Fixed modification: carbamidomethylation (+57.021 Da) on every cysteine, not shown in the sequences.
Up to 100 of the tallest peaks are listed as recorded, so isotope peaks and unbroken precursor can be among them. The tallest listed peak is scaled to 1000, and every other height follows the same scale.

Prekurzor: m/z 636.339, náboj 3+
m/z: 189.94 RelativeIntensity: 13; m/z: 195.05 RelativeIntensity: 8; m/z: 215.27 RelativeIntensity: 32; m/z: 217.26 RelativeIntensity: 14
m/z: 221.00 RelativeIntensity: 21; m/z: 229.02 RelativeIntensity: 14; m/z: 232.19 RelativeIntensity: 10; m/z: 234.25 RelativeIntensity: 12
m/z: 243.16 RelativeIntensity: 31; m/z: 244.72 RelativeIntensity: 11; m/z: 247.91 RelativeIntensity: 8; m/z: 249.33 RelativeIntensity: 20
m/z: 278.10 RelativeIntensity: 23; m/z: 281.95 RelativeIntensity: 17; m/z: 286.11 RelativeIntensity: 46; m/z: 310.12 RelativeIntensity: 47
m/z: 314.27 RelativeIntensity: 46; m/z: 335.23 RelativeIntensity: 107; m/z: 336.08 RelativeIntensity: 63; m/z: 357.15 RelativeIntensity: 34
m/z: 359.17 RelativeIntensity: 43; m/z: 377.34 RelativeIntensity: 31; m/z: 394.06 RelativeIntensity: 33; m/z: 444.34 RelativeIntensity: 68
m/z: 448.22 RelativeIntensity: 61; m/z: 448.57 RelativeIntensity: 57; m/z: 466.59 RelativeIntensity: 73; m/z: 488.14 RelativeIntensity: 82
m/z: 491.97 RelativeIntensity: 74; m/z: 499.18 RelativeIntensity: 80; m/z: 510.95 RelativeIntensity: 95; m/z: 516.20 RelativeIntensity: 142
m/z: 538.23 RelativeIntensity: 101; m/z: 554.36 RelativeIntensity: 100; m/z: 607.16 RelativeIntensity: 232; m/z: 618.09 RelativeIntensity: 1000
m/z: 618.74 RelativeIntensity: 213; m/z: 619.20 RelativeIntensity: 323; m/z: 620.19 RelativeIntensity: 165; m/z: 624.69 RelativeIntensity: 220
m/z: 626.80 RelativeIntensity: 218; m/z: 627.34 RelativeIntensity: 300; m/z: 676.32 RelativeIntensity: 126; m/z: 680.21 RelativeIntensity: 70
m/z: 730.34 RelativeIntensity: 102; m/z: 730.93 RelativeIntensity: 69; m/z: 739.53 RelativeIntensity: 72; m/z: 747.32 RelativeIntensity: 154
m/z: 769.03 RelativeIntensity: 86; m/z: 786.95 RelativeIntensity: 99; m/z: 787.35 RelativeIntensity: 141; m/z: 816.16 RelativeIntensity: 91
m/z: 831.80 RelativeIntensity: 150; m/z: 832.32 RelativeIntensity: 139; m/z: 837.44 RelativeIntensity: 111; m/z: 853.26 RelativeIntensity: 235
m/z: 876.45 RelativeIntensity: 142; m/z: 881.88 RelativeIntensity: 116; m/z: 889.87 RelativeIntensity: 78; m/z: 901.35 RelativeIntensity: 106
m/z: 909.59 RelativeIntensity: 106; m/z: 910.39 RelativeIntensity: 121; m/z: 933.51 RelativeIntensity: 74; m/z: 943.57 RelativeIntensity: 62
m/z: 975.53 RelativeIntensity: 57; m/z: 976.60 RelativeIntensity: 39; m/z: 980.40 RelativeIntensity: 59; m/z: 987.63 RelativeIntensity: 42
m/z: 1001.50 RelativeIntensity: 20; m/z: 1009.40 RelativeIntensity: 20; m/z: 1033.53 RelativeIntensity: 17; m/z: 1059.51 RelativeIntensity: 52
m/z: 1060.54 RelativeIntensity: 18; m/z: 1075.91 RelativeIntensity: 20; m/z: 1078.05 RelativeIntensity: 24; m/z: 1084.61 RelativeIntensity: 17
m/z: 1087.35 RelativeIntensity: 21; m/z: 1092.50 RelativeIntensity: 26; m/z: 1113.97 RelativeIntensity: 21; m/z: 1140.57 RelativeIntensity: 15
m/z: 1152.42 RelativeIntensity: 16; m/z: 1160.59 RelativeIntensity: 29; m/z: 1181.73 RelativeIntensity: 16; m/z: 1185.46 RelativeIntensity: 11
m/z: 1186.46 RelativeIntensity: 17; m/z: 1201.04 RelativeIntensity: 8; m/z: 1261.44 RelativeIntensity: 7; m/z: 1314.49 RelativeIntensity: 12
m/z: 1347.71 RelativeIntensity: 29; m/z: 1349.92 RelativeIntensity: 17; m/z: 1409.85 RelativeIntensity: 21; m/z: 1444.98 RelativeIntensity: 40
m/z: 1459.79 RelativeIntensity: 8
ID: ELFGTVGEVVEADIITSK
Conf.: 90%
Modifications: none; Chemical formula: C85H139N19O30; Share of listed intensity explained: 20%; Backbone bonds with an ion: 10 of 17; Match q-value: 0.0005; Species: Saccharomyces cerevisiae
Fragment assignments: 335.23: y3, 448.22: y4, 676.32: y6, 747.32: y7, 876.45: y8, 975.53: y9, 488.14: y9++, 538.23: y10++, 680.21: y13++, 243.16: b2, 516.20: b10++, 1160.59: b11, 1459.79: b14, 787.35: b15++, 837.44: b16++, 730.34: b14++ or y7-NH3, 976.60: y9 isotope

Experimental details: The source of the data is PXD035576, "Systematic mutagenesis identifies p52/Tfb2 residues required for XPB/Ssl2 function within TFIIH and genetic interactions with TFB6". The sample is from Saccharomyces cerevisiae. Sample conditions: material: Rad3-protein A immunoprecipitate (TFIIH) from whole-cell extract; medium: CSM minus leucine; extract: IgG pull-down, TEV elution, trypsin digest. Protease: trypsin. The instrument was Orbitrap Eclipse. Low-resolution MS/MS; allow 0.5 m/z on fragment masses.